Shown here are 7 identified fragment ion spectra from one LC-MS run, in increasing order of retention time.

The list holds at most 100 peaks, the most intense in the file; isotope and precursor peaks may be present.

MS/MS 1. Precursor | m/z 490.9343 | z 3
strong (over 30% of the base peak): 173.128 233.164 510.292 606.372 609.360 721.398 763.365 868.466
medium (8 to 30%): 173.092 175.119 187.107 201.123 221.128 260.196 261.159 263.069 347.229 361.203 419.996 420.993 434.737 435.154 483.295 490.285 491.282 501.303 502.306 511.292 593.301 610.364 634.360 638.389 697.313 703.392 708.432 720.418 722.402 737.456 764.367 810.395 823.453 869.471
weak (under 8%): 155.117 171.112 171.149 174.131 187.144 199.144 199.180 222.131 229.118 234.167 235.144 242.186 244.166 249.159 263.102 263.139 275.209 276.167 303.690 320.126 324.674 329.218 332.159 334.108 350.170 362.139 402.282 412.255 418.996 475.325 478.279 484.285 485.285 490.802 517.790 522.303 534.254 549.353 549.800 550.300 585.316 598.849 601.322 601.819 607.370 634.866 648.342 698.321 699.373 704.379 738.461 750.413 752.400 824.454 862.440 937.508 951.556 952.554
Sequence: KTVTAM[+15.9949]DVVYSLK
Confidence: 0.99
Alternatives: -
Modifications: oxidation on M6 | Theoretical neutral mass: 1469.7800 Da
What each peak is: 260.20 -> y2, 347.23 -> y3, 510.29 -> y4, 609.36 -> y5, 708.43 -> y6, 823.45 -> y7, 329.22 -> b3, 501.30 -> b5, 648.34 -> b6, 324.67 -> b6 2+, 763.37 -> b7, 862.44 -> b8, 242.19 -> y2-H2O, 412.26 -> b4-H2O, 483.30 -> b5-H2O, 484.29 -> b5-NH3, 320.13 -> int TAM[+15.9949], 332.16 -> int VYS-H2O, 334.11 -> int AM[+15.9949]D, 350.17 -> int VYS, 362.14 -> int M[+15.9949]DV, 435.15 -> int TAM[+15.9949]D, 502.31 -> b5 iso1, 511.29 -> y4 iso1, 610.36 -> y5 iso1, 764.37 -> b7 iso1, 824.45 -> y7 iso1

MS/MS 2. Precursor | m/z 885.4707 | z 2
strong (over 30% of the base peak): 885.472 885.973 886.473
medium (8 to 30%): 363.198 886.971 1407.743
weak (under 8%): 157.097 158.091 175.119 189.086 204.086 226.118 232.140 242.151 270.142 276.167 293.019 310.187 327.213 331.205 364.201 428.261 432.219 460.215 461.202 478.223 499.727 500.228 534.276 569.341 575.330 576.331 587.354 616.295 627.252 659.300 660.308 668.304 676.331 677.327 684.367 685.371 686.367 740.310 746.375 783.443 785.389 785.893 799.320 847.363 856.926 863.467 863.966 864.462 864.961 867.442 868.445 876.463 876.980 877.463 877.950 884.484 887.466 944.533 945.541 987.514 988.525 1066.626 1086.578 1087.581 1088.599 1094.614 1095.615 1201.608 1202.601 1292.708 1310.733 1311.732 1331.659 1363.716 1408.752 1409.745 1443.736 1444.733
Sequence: IGRIEDVTPIPTDSTR
Confidence: 0.99
Alternatives: -
Modifications: none | Theoretical neutral mass: 1768.9319 Da
What each peak is: 175.12 -> y1, 276.17 -> y2, 363.20 -> y3, 478.22 -> y4, 676.33 -> y6, 987.51 -> y9, 1086.58 -> y10, 1201.61 -> y11, 1443.74 -> y13, 327.21 -> b3, 569.34 -> b5, 684.37 -> b6, 783.44 -> b7, 1094.61 -> b10, 1292.71 -> b12, 1407.74 -> b13, 158.09 -> y1-NH3, 460.22 -> y4-H2O, 461.20 -> y4-NH3, 659.30 -> y6-NH3, 310.19 -> b3-NH3, 867.44 -> b8-NH3, 1066.63 -> a10, 876.46 -> parent-H2O 2+, 885.47 -> parent 2+, 189.09 -> int ST, 364.20 -> y3 iso1, 660.31 -> y6-NH3 iso1, 685.37 -> b6 iso1, 868.45 -> b8-NH3 iso1, 885.97 -> parent 2+ iso1, 886.47 -> parent 2+ iso2, 886.97 -> parent 2+ iso3, 988.53 -> y9 iso1, 1087.58 -> y10 iso1, 1095.62 -> b10 iso1, 1202.60 -> y11 iso1, 1408.75 -> b13 iso1, 1409.75 -> b13 iso2, 1444.73 -> y13 iso1

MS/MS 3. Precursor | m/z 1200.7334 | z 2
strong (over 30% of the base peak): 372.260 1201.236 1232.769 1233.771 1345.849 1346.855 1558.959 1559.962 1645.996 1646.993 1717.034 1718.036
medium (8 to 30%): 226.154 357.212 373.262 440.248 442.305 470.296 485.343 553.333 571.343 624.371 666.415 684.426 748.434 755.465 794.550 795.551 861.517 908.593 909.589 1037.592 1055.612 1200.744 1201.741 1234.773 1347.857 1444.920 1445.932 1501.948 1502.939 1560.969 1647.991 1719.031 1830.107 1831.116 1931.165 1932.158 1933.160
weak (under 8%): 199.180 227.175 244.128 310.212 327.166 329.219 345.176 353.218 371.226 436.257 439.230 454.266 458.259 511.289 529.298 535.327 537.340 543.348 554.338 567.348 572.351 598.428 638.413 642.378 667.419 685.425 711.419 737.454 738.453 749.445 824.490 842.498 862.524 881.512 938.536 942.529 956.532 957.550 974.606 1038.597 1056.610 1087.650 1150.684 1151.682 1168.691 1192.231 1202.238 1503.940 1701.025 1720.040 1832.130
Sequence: LLSGVTIASGGVLPNINPVLLPKK
Confidence: 0.99
Alternatives: -
Modifications: none | Theoretical neutral mass: 2399.4516 Da
What each peak is: 372.26 -> y3, 485.34 -> y4, 598.43 -> y5, 794.55 -> y7, 908.59 -> y8, 1232.77 -> y11, 1345.85 -> y12, 1444.92 -> y13, 1501.95 -> y14, 1558.96 -> y15, 1646.00 -> y16, 1717.03 -> y17, 1830.11 -> y18, 1931.17 -> y19, 1087.65 -> y22 2+, 227.18 -> b2, 371.23 -> b4, 470.30 -> b5, 571.34 -> b6, 684.43 -> b7, 755.47 -> b8, 842.50 -> b9, 956.53 -> b11, 1055.61 -> b12, 1168.69 -> b13, 353.22 -> b4-H2O, 553.33 -> b6-H2O, 666.42 -> b7-H2O, 737.45 -> b8-H2O, 824.49 -> b9-H2O, 881.51 -> b10-H2O, 938.54 -> b11-H2O, 1037.59 -> b12-H2O, 1150.68 -> b13-H2O, 199.18 -> a2, 543.35 -> a6, 226.15 -> int PK, 244.13 -> int SGV, 310.21 -> int VLP, 345.18 -> int SGVT, 357.21 -> int LSGV, 439.23 -> int PNIN, 373.26 -> y3 iso1, 554.34 -> b6-H2O iso1, 572.35 -> b6 iso1, 667.42 -> b7-H2O iso1, 685.43 -> b7 iso1, 738.45 -> b8-H2O iso1, 795.55 -> y7 iso1, 909.59 -> y8 iso1, 1038.60 -> b12-H2O iso1, 1056.61 -> b12 iso1, 1151.68 -> b13-H2O iso1, 1233.77 -> y11 iso1, 1234.77 -> y11 iso2, 1346.86 -> y12 iso1, 1347.86 -> y12 iso2, 1445.93 -> y13 iso1, 1502.94 -> y14 iso1, 1503.94 -> y14 iso2, 1559.96 -> y15 iso1, 1560.97 -> y15 iso2, 1646.99 -> y16 iso1, 1647.99 -> y16 iso2, 1718.04 -> y17 iso1, 1719.03 -> y17 iso2, 1720.04 -> y17 iso3, 1831.12 -> y18 iso1, 1832.13 -> y18 iso2, 1932.16 -> y19 iso1, 1933.16 -> y19 iso2

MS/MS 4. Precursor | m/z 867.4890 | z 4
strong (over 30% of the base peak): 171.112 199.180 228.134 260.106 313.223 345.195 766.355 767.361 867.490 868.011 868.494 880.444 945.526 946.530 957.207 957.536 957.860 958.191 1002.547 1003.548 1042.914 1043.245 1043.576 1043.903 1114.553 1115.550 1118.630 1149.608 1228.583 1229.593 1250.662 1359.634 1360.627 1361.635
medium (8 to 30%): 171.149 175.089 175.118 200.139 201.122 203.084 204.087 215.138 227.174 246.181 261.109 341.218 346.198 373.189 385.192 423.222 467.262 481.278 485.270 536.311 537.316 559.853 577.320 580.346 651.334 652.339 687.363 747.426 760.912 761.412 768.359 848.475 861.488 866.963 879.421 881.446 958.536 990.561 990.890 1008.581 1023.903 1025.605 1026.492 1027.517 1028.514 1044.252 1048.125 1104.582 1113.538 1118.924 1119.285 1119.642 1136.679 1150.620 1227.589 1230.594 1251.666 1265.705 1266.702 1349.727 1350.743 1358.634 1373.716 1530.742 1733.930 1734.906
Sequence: IGGIGTVPVGRVETGVLKPGMVVTFGPTGLTTEVK
Confidence: 0.99
Alternatives: -
Modifications: none | Theoretical neutral mass: 3465.9269 Da
What each peak is: 246.18 -> y2, 577.32 -> y5, 747.43 -> y7, 848.48 -> y8, 945.53 -> y9, 1002.55 -> y10, 1149.61 -> y11, 1250.66 -> y12, 1349.73 -> y13, 1733.93 -> y17, 957.21 -> y28 3+, 1023.90 -> y30 3+, 1042.91 -> y31 3+, 1118.63 -> y34 3+, 171.11 -> b2, 228.13 -> b3, 341.22 -> b4, 481.28 -> b6-H2O, 580.35 -> b7-H2O, 990.56 -> b11-NH3, 200.14 -> a3, 313.22 -> a4, 867.49 -> parent 4+, 385.19 -> int PGMV, 946.53 -> y9 iso1, 957.54 -> y28 3+ iso1, 1003.55 -> y10 iso1, 1043.25 -> y31 3+ iso1, 1043.58 -> y31 3+ iso2, 1043.90 -> y31 3+ iso3, 1150.62 -> y11 iso1, 1251.67 -> y12 iso1

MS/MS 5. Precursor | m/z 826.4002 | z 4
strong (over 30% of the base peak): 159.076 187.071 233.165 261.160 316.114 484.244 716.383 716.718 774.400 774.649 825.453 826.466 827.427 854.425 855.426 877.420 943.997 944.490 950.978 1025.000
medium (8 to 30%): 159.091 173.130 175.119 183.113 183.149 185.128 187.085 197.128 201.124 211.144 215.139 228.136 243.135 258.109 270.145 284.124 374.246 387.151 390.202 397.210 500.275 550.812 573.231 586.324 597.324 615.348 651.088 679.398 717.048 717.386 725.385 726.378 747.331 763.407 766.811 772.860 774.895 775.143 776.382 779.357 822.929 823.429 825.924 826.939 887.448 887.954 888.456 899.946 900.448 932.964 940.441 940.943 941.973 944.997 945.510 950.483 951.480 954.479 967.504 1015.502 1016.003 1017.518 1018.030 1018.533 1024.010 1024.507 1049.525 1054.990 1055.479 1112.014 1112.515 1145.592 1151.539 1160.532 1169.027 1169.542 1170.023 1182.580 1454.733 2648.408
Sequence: DAEAWFNEKSKELTTEIDNNIEQISSYK
Confidence: 0.90
Alternatives: -
Modifications: none | Theoretical neutral mass: 3301.5626 Da
What each peak is: 397.21 -> y3, 484.24 -> y4, 597.32 -> y5, 725.39 -> y6, 854.43 -> y7, 967.50 -> y8, 187.07 -> b2, 316.11 -> b3, 387.15 -> b4, 573.23 -> b5, 940.44 -> b16 2+, 779.36 -> b20 3+, 950.48 -> y8-NH3, 159.08 -> a2, 159.09 -> Imm-W, 855.43 -> y7 iso1, 940.94 -> b16 2+ iso1, 951.48 -> y8-NH3 iso1

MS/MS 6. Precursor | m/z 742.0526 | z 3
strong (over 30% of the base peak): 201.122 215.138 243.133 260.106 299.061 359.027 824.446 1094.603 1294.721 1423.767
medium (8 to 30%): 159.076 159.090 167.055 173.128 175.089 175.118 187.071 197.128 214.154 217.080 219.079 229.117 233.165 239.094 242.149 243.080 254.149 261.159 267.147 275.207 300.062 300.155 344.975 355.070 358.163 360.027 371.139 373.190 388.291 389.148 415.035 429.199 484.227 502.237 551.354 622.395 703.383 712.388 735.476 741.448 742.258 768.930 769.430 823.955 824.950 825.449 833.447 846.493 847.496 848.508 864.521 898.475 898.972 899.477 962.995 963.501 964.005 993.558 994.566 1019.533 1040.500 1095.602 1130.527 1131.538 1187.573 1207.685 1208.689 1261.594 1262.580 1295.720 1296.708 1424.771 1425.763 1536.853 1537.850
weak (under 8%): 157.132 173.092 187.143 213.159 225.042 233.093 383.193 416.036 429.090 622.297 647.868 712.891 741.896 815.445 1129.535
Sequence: ADLEMQIESLTEELAYLKK
Confidence: 0.99
Alternatives: -
Modifications: none | Theoretical neutral mass: 2223.1345 Da
What each peak is: 275.21 -> y2, 388.29 -> y3, 551.35 -> y4, 622.40 -> y5, 735.48 -> y6, 864.52 -> y7, 993.56 -> y8, 1094.60 -> y9, 1207.69 -> y10, 1294.72 -> y11, 647.87 -> y11 2+, 1423.77 -> y12, 712.39 -> y12 2+, 1536.85 -> y13, 768.93 -> y13 2+, 898.48 -> y15 2+, 963.00 -> y16 2+, 1019.53 -> y17 2+, 187.07 -> b2, 300.16 -> b3, 429.20 -> b4, 1130.53 -> b10, 703.38 -> y12-H2O 2+, 823.96 -> y14-H2O 2+, 824.45 -> y14-NH3 2+, 159.08 -> a2, 358.16 -> int DLE, 371.14 -> int EMQ-H2O, 373.19 -> int MQI, 389.15 -> int EMQ, 712.89 -> y12 2+ iso1, 769.43 -> y13 2+ iso1, 824.95 -> y14-NH3 2+ iso1, 825.45 -> y14-NH3 2+ iso2, 898.97 -> y15 2+ iso1, 899.48 -> y15 2+ iso2, 963.50 -> y16 2+ iso1, 964.01 -> y16 2+ iso2, 994.57 -> y8 iso1, 1095.60 -> y9 iso1, 1131.54 -> b10 iso1, 1208.69 -> y10 iso1, 1295.72 -> y11 iso1, 1424.77 -> y12 iso1, 1425.76 -> y12 iso2, 1537.85 -> y13 iso1

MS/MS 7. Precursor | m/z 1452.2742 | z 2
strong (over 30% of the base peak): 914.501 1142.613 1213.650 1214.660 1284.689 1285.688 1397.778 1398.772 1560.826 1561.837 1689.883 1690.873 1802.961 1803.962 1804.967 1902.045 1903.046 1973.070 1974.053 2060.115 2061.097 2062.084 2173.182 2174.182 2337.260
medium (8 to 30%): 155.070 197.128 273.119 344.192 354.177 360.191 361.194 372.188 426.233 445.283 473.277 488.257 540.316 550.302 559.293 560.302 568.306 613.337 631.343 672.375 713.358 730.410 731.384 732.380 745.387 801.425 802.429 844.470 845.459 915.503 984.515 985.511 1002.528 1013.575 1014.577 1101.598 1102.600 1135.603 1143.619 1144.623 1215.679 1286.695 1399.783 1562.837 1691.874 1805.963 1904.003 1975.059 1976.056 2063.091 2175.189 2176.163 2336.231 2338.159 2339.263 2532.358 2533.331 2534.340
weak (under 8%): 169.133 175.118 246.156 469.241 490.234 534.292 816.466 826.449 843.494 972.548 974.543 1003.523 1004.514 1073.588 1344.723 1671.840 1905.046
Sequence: VGSGAPVYLSAVLEYLAAEVLELAGNAAR
Confidence: 0.99
Alternatives: -
Modifications: none | Theoretical neutral mass: 2902.5440 Da
What each peak is: 175.12 -> y1, 246.16 -> y2, 488.26 -> y5, 559.29 -> y6, 672.38 -> y7, 801.43 -> y8, 914.50 -> y9, 1013.58 -> y10, 1142.61 -> y11, 1213.65 -> y12, 1284.69 -> y13, 1397.78 -> y14, 1560.83 -> y15, 1689.88 -> y16, 845.46 -> y16 2+, 1802.96 -> y17, 1902.05 -> y18, 1973.07 -> y19, 2060.12 -> y20, 2173.18 -> y21, 2336.23 -> y22, 2532.36 -> y24, 372.19 -> b5, 469.24 -> b6, 568.31 -> b7, 731.38 -> b8, 844.47 -> b9, 1002.53 -> b11, 1101.60 -> b12, 1690.87 -> b17, 1671.84 -> y16-H2O, 354.18 -> b5-H2O, 550.30 -> b7-H2O, 713.36 -> b8-H2O, 826.45 -> b9-H2O, 984.52 -> b11-H2O, 344.19 -> a5, 540.32 -> a7, 816.47 -> a9, 169.13 -> int PV-CO, 197.13 -> int PV, 273.12 -> int GSGA, 360.19 -> int PVY, 473.28 -> int PVYL, 631.34 -> int PVYLSA, 361.19 -> int PVY iso1, 802.43 -> y8 iso1, 915.50 -> y9 iso1, 985.51 -> b11-H2O iso1, 1003.52 -> b11 iso1, 1014.58 -> y10 iso1, 1102.60 -> b12 iso1, 1143.62 -> y11 iso1, 1144.62 -> y11 iso2, 1214.66 -> y12 iso1, 1285.69 -> y13 iso1, 1286.70 -> y13 iso2, 1398.77 -> y14 iso1, 1399.78 -> y14 iso2, 1561.84 -> y15 iso1, 1562.84 -> y15 iso2, 1691.87 -> b17 iso1, 1803.96 -> y17 iso1, 1804.97 -> y17 iso2, 1805.96 -> y17 iso3, 1903.05 -> y18 iso1, 2174.18 -> y21 iso1, 2175.19 -> y21 iso2

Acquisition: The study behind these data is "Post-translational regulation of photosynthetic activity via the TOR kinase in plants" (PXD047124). The sample was obtained from Nicotiana benthamiana. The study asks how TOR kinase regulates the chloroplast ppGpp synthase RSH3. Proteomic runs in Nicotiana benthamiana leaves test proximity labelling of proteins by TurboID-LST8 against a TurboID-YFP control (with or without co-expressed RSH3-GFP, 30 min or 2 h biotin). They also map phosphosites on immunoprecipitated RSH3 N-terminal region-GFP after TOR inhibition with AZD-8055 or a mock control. Sample conditions: material: leaf; treatment: AZD-8055 (TOR inhibitor); dose: 10 µM. Digestion protease: trypsin. MS/MS on Q Exactive, fragmentation by HCD.